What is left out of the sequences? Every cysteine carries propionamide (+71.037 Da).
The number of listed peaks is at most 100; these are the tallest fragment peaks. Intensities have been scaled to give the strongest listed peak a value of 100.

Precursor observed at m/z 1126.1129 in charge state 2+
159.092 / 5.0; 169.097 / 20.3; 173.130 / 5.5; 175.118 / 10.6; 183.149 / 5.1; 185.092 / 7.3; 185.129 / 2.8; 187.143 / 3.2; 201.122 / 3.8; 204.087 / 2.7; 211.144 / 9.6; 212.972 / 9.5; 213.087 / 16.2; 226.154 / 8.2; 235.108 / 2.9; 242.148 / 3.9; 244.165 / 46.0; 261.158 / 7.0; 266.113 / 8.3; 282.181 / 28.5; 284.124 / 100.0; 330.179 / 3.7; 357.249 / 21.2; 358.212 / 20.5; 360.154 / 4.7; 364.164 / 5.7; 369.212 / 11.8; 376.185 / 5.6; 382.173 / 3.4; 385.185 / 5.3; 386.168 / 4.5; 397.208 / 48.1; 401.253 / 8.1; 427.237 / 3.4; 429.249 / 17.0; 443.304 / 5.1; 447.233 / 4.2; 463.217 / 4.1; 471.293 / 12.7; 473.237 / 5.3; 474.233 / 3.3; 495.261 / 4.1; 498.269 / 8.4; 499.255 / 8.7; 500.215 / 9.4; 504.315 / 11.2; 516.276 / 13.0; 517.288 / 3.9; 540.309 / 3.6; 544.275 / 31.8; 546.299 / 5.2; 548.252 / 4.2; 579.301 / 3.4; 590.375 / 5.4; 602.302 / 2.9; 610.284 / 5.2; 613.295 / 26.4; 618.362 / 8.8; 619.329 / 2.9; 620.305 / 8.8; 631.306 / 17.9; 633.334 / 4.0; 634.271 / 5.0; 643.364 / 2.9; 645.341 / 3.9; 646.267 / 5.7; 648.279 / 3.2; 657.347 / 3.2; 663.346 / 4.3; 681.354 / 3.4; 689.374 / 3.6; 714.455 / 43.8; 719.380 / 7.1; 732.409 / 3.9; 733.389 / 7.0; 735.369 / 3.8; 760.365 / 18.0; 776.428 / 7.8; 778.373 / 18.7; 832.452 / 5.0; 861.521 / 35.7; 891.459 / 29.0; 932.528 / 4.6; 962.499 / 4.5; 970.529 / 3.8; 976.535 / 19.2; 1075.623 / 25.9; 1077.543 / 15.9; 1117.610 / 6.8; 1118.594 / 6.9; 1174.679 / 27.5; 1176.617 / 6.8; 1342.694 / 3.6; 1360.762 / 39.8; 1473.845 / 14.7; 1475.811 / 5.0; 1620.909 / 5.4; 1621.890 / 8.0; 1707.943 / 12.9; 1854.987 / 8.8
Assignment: DPALFSFLWVVDFPLFLPK
Estimated confidence: 99%
Modifications: none
Elemental formula: C116H163N21O25
Theoretical neutral mass: 2250.2129 Da
Intensity explained: 75%
Bonds covered: 15 of 18
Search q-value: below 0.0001
From protein: Aspartate--tRNA ligase, mitochondrial (DARS2, A6QPU5)
Location: 469-487
Observed mass: 2250.211 Da
Order taken from the database: D1-P2, P14-L15, P18-K19
Fragment annotation: Imm-W (159.092), int PA (169.097), int PL-CO (183.149), a2+ (185.092), int AL (185.129), int PL (211.144), b2+ (213.087), y2-H2O+ (226.154), int FS (235.108), y2+ (244.165), int LF (261.158), b3-H2O+ (266.113), int PAL (282.181), b3+ (284.124), y3+ (357.249), int FPL (358.212), int DFP (360.154), int FSF-H2O (364.164), a4+ (369.212), int FSF (382.173), b4+ (397.208), int PALF (429.249), int PLFL (471.293), int DFPL (473.237), int LFSF (495.261), y4+ (504.315), b5+ (544.275), b6-H2O+ (613.295), b6+ (631.306), int PALFSF (663.346), y6+ (714.455), b7-H2O+ (760.365), b7+ (778.373), y7+ (861.521), b8+ (891.459), y8+ (976.535), y9+ (1075.623), b9+ (1077.543), precursor-NH3++ (1117.610), y10+ (1174.679), b10+ (1176.617), y11+ (1360.762), y12+ (1473.845), y13+ (1620.909), y14+ (1707.943), y15+ (1854.987)

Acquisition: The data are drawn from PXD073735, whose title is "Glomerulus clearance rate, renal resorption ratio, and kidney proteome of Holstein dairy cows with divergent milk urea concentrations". Species: Bos taurus. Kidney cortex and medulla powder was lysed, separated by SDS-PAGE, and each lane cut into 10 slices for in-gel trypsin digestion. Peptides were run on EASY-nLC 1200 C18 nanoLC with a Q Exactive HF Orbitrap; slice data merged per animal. The protease used was trypsin. Measurements were performed with Q Exactive HF as the instrument.